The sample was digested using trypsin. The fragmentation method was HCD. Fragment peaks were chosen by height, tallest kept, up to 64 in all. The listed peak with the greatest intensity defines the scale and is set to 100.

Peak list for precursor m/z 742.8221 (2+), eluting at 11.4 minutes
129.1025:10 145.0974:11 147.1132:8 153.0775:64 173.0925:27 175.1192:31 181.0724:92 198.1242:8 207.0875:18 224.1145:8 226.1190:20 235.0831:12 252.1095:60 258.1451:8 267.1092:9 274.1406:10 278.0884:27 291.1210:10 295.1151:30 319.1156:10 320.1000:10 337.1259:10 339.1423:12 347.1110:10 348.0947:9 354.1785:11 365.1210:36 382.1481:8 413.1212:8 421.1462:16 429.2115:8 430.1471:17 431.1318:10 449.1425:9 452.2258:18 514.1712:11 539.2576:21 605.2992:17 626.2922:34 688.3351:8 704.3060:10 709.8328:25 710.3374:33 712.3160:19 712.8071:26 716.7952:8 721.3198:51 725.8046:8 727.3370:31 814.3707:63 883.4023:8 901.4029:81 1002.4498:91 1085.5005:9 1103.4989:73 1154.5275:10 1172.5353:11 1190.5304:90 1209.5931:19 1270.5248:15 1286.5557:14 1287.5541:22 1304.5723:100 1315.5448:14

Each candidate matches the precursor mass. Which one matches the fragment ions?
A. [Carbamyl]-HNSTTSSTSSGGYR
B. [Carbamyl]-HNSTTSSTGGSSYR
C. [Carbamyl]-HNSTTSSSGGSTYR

A

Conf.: very high
Peak annotations: 153.0775 a1; 175.1192 y1; 181.0724 b1; 278.0884 b2-NH3; 295.1151 b2; 365.1210 b3-NH3; 382.1481 b3; 452.2258 y4; 539.2576 y5; 626.2922 y6; 727.3370 y7; 814.3707 y8; 901.4029 y9; 1002.4498 y10; 1103.4989 y11; 1190.5304 y12; 1286.5557 y13-H2O; 1287.5541 y13-NH3; 1304.5723 y13